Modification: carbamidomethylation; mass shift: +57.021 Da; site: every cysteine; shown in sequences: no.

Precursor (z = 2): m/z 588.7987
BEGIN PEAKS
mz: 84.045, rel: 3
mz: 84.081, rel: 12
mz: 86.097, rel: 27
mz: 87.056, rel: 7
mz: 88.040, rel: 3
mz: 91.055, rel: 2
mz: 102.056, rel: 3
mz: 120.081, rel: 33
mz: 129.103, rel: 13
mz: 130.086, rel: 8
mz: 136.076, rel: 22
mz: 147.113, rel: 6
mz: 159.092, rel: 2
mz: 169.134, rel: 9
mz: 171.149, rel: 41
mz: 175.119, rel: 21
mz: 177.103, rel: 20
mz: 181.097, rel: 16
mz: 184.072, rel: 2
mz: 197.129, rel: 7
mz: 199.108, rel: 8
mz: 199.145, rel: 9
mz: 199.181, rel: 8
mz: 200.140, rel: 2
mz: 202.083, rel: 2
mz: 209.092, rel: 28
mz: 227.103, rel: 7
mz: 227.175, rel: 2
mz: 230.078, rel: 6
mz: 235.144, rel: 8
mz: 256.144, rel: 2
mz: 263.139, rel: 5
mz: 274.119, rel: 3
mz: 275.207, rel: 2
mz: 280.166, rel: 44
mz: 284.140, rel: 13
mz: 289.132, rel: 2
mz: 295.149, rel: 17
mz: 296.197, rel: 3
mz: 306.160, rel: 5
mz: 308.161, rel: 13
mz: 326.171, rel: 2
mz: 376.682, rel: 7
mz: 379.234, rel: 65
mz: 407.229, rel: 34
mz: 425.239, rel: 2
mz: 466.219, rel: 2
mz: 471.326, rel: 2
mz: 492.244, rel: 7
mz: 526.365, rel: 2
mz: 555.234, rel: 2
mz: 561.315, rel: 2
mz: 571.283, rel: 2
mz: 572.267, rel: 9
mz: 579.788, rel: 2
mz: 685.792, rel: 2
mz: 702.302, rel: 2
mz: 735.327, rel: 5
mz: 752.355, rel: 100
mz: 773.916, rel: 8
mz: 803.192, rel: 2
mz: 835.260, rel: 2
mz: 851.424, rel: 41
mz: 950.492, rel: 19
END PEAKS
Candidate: EPVVYPWMR 99%
Chemical formula: C56H81N13O13S
Theoretical neutral mass: 1175.5798 Da
Mass error: +2.6 ppm
Explained intensity: 60%
Bonds covered: 7 of 8
Protein match: Homeobox protein Hox-B4 (HOXB4, P17483)
Residues: 138-146
Neutral mass: 1175.583 Da
Order taken from the database: E1-P2
Explained peaks:
84.045: immonium E-H2O
102.056: a1
136.076: immonium Y
159.092: immonium W
169.134: int(PV-CO)
171.149: int(VV-CO)
175.119: y1
197.129: int(PV)
199.108: a2
199.145: int(VV)
209.092: b2-H2O
227.103: b2
235.144: int(VY-CO)
256.144: int(PW-CO)
263.139: int(VY)
284.140: int(PW)
289.132: y2-NH3
295.149: y4^2+
296.197: int(PVV)
306.160: y2
308.161: b3-H2O
326.171: b3
376.682: y5^2+
407.229: b4-H2O
425.239: b4
492.244: y3
571.283: y4-H2O
572.267: y4-NH3
579.788: parent-H2O^2+
735.327: y5-NH3
752.355: y5
851.424: y6
950.492: y7

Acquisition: This sample is of Homo sapiens origin. Conditions of this sample: treatment: SP1 motif DNA; method: label-free. The proteins were cleaved with trypsin. The spectra were recorded with HCD fragmentation.